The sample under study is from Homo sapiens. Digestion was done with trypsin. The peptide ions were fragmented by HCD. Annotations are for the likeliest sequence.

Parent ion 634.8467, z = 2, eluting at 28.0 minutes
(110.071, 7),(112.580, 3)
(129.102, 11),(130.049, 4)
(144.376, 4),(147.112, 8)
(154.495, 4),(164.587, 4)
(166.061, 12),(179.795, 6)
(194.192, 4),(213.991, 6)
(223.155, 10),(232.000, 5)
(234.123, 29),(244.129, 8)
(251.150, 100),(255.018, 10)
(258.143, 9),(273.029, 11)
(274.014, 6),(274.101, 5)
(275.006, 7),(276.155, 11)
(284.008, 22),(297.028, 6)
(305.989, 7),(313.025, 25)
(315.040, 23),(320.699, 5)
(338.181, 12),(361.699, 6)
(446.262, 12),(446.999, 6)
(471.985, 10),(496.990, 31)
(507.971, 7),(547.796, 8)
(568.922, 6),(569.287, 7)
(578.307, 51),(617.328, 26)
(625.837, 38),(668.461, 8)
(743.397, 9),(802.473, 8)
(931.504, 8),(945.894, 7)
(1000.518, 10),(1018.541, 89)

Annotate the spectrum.
ion	m/z
b2	251.15
y9	1018.54
y10^2+	578.31
parent-H2O^2+	625.84
y4	446.26
b3	338.18
y2	276.16
y1-H2O	129.10
y9-H2O	1000.52
a2	223.16
y2-H2O	258.14
y8	931.50
y1	147.11
y7	802.47
internal-KD	244.13
y10-H2O^2+	569.29
imm. H	110.07

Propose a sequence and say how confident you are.
  LHSELKDAVEK | 99%